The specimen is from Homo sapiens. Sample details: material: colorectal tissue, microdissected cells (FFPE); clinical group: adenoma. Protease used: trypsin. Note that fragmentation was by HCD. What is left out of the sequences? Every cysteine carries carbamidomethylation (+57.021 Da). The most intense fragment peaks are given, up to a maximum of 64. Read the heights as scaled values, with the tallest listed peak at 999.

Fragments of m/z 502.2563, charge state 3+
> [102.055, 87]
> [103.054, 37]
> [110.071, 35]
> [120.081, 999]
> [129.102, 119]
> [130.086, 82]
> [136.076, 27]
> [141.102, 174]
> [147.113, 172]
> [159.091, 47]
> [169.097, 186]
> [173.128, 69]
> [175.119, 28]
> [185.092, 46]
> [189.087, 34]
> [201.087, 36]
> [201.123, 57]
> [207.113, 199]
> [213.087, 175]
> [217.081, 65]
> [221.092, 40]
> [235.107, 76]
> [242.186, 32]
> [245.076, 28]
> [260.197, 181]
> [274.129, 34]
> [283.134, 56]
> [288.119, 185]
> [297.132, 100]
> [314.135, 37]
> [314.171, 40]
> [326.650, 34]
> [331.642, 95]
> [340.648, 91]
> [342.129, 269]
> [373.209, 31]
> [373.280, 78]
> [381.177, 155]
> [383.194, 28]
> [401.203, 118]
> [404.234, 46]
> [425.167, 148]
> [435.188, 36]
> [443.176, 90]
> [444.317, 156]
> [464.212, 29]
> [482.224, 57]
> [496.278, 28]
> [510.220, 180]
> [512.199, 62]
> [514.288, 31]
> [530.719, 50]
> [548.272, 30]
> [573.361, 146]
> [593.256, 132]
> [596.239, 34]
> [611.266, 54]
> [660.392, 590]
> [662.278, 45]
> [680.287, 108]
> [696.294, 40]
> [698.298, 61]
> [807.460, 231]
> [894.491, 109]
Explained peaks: 147.11 y(1) | 260.20 y(2) | 373.28 y(3) | 444.32 y(4) | 573.36 y(5) | 660.39 y(6) | 807.46 y(7) | 404.23 y(7)^2+ | 894.49 y(8) | 169.10 b(2) | 381.18 b(4) | 510.22 b(5) | 611.27 b(6) | 698.30 b(7) | 129.10 y(1)-H2O | 130.09 y(1)-NH3 | 242.19 y(2)-H2O | 593.26 b(6)-H2O | 680.29 b(7)-H2O | 141.10 a(2) | 482.22 a(5) | 185.09 int(PD-CO) | 189.09 int(TS) | 201.09 int(EA) | 207.11 int(SF-CO) | 213.09 int(PD) | 217.08 int(SE) | 235.11 int(SF) | 245.08 int(DE) | 288.12 int(SEA) | 314.17 int(EAL) | 342.13 int(PDE) | 401.20 int(SEAL) | 435.19 int(FSEA) | 443.18 int(PDET) | 102.06 imm E | 120.08 imm F
Proposed peptides:
  PAPDETSFSEALLK	0.99
PTMs: none
Formula: C67H105N15O24
Monoisotopic mass: 1503.7457 Da
Error: +0.9 ppm
From protein: Interleukin enhancer-binding factor 2 (ILF2, Q12905)
Taxon: Homo sapiens
Residues whose order the peaks leave open: P1-A2, P3-D4